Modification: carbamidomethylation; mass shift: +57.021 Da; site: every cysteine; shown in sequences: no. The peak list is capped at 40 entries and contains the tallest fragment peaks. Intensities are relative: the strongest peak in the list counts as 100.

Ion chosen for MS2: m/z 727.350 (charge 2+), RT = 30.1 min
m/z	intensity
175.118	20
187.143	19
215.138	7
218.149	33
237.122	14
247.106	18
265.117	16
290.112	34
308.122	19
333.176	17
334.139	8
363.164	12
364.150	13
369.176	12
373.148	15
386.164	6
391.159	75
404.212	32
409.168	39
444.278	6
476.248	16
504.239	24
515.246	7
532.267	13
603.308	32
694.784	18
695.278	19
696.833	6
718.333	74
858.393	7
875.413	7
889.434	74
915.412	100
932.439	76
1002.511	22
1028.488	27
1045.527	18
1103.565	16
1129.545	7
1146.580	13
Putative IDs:
  GSYTIGR(cit)DAQADAK [99%]
Monoisotopic mass: 1452.6845 Da
Share of listed intensity explained: 74%
Bond coverage: 10 of 13
Species: Homo sapiens
Neutral mass: 1452.685 Da
Residues the ladder does not order: G1-Y3, A13-K14
Ion assignments:
y2	218.149
y3	333.176
y4	404.212
y5	532.267
y6	603.308
y7	718.333
y8	875.413
y9	932.439
y10	1045.527
y11	1146.580
b3	308.122
b4	409.168
y5-NH3	515.246
y8-NH3	858.393
y9-NH3	915.412
y10-NH3	1028.488
y11-NH3	1129.545
b3-H2O	290.112
b4-H2O	391.159
b5-H2O	504.239
int(TI-CO)	187.143
int(TI)	215.138
int(YT-CO)	237.122
int(YT-H2O)	247.106
int(YT)	265.117
int(DAQA)	386.164

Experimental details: Origin (species): Homo sapiens. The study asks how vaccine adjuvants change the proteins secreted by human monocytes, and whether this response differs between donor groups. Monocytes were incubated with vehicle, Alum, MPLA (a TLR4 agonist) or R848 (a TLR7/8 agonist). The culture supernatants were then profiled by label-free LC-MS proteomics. Digestion of the proteins employed trypsin. Fragmentation was carried out by HCD.